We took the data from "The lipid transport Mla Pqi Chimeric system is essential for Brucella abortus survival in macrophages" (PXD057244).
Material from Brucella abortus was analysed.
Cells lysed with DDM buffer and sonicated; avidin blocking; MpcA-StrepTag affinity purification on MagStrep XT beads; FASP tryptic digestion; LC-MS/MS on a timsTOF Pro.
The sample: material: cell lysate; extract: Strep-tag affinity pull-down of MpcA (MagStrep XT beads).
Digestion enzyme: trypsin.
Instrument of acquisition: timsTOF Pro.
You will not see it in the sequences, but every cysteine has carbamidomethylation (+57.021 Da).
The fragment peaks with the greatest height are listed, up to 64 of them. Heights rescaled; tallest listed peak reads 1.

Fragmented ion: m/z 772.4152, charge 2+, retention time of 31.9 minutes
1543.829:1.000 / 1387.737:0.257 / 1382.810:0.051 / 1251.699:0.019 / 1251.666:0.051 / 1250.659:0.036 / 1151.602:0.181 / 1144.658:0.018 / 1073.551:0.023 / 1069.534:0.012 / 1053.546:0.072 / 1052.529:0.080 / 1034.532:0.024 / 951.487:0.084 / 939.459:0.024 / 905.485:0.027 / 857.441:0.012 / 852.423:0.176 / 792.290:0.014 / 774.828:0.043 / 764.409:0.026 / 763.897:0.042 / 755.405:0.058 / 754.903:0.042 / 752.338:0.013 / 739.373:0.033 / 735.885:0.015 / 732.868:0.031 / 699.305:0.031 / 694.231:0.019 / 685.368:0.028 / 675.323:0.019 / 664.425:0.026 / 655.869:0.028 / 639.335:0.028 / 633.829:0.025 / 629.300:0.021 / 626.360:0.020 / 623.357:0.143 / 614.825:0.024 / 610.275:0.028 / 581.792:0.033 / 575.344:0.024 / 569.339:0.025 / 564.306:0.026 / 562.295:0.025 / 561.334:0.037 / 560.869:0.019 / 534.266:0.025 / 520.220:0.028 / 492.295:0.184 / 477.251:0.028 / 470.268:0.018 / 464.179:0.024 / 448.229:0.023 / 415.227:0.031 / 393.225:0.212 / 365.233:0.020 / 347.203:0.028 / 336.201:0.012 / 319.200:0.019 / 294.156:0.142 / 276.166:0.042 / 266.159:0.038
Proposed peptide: GVHVVTVNDYLATR
Posterior probability: 99%
Calculated monoisotopic mass: 1542.8154 Da
Precursor mass error: +0.3 ppm
Intensity explained: 70%
Backbone bonds with an ion: 10 of 13
Source protein: Protein translocase subunit SecA (secA, Q57AV4)
Location: 127-140
Taxon: Brucella abortus
Neutral mass: 1542.816 Da
Order taken from the database: G1-V2, N8-D9, Y10-L11
Fragment ions: 266.159 -> a3, 276.166 -> y2, 294.156 -> b3, 336.201 -> internal VHV, 347.203 -> y3, 393.225 -> b4, 492.295 -> b5, 534.266 -> b10-NH3^2+, 623.357 -> y5, 685.368 -> b13^2+, 763.897 -> p-NH3^2+, 852.423 -> y7, 951.487 -> y8, 1034.532 -> y9-H2O, 1052.529 -> y9, 1151.602 -> y10, 1250.659 -> y11, 1251.666 -> y11 isotope, 1387.737 -> y12, 1543.829 -> p